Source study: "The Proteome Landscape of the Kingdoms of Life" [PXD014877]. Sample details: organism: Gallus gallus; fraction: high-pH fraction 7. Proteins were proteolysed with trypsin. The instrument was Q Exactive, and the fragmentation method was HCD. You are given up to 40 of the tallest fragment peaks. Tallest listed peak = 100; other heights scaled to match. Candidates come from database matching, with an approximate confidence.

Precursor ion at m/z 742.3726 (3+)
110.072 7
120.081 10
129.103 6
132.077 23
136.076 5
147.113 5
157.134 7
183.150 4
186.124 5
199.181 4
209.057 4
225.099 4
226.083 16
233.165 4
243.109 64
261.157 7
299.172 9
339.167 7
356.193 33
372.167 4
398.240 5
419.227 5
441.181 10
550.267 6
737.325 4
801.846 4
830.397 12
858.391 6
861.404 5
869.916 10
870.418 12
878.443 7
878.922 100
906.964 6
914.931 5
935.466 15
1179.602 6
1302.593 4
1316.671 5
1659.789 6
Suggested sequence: NQILPPMDHSTISLQMGTNK
Assignment confidence: very strong
Also possible: -
PTMs: none | Monoisotopic mass: 2224.0980 Da | Precursor mass error: -0.9 ppm | Share of listed intensity explained: 74% | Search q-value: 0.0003 | Protein's organism: Gallus gallus | Precursor neutral mass: 2224.096 Da | Stretches of unproven order: N1-Q2, P6-D8, S10-I12, S13-Q15, G17-T18
Peak identities: 147.113: y1, 261.157: y2, 419.227: y4, 550.267: y5, 878.443: y8, 1179.602: y11, 1316.671: y12, 1659.789: y15, 830.397: y15²⁺, 878.922: y16²⁺, 935.466: y17²⁺, 243.109: b2, 356.193: b3, 129.103: y1-H2O, 869.916: y16-H2O²⁺, 870.418: y16-NH3²⁺, 225.099: b2-H2O, 226.083: b2-NH3, 339.167: b3-NH3, 441.181: internal PPMD, 110.072: immonium H